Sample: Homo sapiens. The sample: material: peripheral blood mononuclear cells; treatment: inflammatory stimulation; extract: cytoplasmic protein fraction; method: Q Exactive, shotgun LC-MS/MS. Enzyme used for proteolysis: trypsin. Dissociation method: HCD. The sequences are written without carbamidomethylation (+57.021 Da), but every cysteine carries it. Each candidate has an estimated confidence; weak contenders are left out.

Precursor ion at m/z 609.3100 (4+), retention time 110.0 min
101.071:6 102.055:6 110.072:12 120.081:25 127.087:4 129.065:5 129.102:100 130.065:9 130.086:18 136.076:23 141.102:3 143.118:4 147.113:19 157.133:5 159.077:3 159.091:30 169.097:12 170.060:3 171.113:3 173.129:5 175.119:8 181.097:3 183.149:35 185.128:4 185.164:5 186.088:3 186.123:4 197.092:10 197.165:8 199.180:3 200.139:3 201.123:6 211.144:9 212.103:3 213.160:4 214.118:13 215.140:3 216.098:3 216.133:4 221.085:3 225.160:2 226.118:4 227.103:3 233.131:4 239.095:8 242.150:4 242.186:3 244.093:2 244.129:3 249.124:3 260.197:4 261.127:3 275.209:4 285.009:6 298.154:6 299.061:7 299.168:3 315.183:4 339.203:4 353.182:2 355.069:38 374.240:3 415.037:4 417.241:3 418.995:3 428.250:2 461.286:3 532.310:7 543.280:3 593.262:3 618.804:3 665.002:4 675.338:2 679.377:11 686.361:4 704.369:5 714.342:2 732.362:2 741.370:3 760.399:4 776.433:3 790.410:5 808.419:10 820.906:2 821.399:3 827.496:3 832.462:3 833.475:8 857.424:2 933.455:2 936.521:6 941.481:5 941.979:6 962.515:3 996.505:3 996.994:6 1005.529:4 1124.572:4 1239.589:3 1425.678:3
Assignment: VNPIQ(deam)GLASKWDYEKNEWKK
Match confidence: 50%
Could also be: VNPIQGLASKWDYEKNEWKK via the M+1 peak (35%)
Precursor neutral mass: 2433.211 Da
Interpreted peaks, taking the likeliest candidate: 102.055 [imm. E], 129.102 [y_1-H2O], 130.086 [y_1-NH3], 136.076 [imm. Y], 147.113 [y_1], 159.091 [imm. W], 186.123 [a_2], 197.092 [b_2-NH3], 214.118 [b_2], 242.150 [int GLA], 275.209 [y_2], 461.286 [y_3], 686.361 [y_5-H2O], 704.369 [y_5], 776.433 [b_8-H2O], 820.906 [y_12^2], 832.462 [y_6], 857.424 [b_15-NH3^2], 941.481 [y_15^2], 941.979 [y_15^2 13C], 996.994 [y_16-H2O^2], 1124.572 [y_8], 1239.589 [y_9], 1425.678 [y_10]